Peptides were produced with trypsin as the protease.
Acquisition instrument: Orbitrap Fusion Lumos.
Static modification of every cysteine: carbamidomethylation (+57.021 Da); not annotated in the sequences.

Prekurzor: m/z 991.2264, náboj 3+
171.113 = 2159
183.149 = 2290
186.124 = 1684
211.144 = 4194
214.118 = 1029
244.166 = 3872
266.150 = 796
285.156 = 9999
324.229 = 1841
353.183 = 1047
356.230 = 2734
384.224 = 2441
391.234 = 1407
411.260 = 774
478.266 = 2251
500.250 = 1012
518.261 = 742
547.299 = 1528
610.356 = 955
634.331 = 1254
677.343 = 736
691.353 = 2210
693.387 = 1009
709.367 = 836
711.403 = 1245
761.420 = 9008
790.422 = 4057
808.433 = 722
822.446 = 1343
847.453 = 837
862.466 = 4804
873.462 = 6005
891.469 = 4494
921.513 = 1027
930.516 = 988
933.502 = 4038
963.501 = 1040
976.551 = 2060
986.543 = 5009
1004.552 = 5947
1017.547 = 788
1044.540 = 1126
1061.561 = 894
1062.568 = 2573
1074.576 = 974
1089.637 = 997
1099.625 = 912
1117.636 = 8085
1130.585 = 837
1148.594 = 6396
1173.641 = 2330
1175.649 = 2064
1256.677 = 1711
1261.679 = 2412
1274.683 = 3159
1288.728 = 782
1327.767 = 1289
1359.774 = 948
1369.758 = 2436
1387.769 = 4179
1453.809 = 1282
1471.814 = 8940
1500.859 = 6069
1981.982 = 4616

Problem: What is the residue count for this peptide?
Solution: Peptide length = 30 residues.

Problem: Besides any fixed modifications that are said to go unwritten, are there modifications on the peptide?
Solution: No modification to report.

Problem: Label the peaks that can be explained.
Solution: b2 at 171.113 | int. IP-28 at 183.149 | int. VN-28 at 186.124 | int. IP at 211.144 | int. VN at 214.118 | y2 at 244.166 | b3 at 285.156 | int. IIP at 324.229 | a4 at 356.230 | b4 at 384.224 | y3 at 391.234 | int. PLIS at 411.260 | y4 at 478.266 | int. PSVSF at 518.261 | int. PVVGGH at 547.299 | int. PLISQA at 610.356 | y7 at 761.420 | y8 at 862.466 | b10 at 930.516 | y9 at 933.502 | b11 at 1017.547 | y10-17 at 1044.540 | y10 at 1061.561 | b12 at 1074.576 | y11-18 at 1130.585 | y11 at 1148.594 | b13 at 1173.641 | b14-18 at 1256.677 | y12 at 1261.679 | b14 at 1274.683 | a15 at 1359.774 | b15-18 at 1369.758 | b15 at 1387.769 | y14-18 at 1453.809 | y14 at 1471.814 | b16 at 1500.859

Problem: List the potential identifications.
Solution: AVNVPVVGGHSGVTIIPLISQATPSVSFPK (confidence 99%)

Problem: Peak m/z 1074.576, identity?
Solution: mz=1074.576; ion=b12; description=the first 12 residues (AVNVPVVGGHSG), charge 1+

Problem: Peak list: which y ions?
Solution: y2, y3, y4, y7, y8, y9, y10, y11, y12 and y14.

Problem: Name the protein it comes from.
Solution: Malate dehydrogenase (g.17591, A0A1B6F1E5, Cuerna arida), residues 195 to 224.